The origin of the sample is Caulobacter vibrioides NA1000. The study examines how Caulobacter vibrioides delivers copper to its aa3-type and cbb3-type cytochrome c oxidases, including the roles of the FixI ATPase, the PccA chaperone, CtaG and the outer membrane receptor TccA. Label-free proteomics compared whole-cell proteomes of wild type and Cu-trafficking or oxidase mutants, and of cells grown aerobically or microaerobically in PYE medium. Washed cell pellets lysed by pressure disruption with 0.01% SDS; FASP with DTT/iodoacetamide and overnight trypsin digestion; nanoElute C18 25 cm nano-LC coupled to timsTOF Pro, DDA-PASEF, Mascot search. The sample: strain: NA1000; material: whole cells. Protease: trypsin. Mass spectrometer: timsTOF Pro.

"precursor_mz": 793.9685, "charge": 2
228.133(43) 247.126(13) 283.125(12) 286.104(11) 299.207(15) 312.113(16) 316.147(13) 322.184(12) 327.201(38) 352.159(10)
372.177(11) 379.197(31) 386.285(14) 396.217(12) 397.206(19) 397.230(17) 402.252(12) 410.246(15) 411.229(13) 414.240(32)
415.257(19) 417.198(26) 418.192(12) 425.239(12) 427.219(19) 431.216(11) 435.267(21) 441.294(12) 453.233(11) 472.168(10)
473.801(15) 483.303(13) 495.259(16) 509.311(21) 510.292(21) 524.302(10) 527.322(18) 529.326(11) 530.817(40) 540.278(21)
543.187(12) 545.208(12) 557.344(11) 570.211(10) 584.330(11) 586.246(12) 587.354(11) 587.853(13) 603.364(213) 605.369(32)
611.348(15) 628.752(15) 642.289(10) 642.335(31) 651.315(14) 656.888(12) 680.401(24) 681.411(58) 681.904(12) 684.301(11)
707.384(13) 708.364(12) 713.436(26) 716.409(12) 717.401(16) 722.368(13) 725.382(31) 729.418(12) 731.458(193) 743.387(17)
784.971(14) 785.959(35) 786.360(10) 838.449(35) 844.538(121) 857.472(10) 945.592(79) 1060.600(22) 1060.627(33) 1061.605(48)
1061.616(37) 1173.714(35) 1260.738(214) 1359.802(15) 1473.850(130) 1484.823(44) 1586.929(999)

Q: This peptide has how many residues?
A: A total of 14 residues.

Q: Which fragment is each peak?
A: y2 +FR (322.18) | y3 +L (435.27) | y5 +PA (603.36) | y6 +K (731.46) | y7 +L (844.54) | y8 +T (945.59) | y9 +D (1060.63) | y9^2 (530.82) | y10 +L (1173.71) | y10^2 (587.35) | y11 +S (1260.74) | y12 +V (1359.80) | y12^2 (680.40) | y13 +N (1473.85) | b2 +IN (228.13) | b3 +V (327.20) | b4 +S (414.24) | b5 +L (527.32) | b6 +D (642.34) | b7 +T (743.39) | b4-18 (396.22) | b4-17 (397.21) | b5-18 (509.31) | b5-17 (510.29) | b7-18 (725.38) | a3 (299.21) | precursor-18^2 (784.97) | precursor (1586.93) | internal SLDT (417.20) | y10^2 M+1 (587.85)

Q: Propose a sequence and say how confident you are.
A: INVSLDTLKPALFR (secure)

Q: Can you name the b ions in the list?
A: b2, b3, b4, b5, b6 and b7.

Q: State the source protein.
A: GTP 3',8-cyclase (moaA, Q9AC48), residues 139 to 152.